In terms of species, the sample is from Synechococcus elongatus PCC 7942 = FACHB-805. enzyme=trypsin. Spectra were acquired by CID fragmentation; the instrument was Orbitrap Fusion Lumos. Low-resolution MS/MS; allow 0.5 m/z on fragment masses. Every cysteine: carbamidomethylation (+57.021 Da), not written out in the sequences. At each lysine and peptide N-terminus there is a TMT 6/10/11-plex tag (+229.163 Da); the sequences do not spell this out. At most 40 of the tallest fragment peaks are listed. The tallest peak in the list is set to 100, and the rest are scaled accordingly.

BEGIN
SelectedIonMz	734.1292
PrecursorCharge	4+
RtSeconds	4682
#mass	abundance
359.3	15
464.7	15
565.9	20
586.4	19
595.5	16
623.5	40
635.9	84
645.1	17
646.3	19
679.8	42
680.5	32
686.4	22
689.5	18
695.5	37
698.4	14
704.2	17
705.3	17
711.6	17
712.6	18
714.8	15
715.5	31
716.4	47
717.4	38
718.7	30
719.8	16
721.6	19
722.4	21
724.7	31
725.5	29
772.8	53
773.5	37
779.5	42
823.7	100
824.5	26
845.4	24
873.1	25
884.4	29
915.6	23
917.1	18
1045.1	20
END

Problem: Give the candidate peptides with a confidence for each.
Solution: CQQAQGGETVTWIDSDRPWLK - 99%

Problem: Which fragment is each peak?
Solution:
mz,ion
565.9,y7 2+
623.5,y8 2+
823.7,y11 2+
873.1,y12 2+
1045.1,y16 2+
646.3,b3
845.4,b5
645.1,b10 2+
695.5,b11 2+
635.9,b10-H2O 2+
686.4,b11-H2O 2+
779.5,b12-H2O 2+
689.5,a4
359.3,y1-NH3 or b4 2+
772.8,y4 or y10 2+

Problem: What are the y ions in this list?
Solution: y7, y8, y11, y12 and y16.

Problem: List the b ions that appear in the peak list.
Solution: b3, b5, b10 and b11.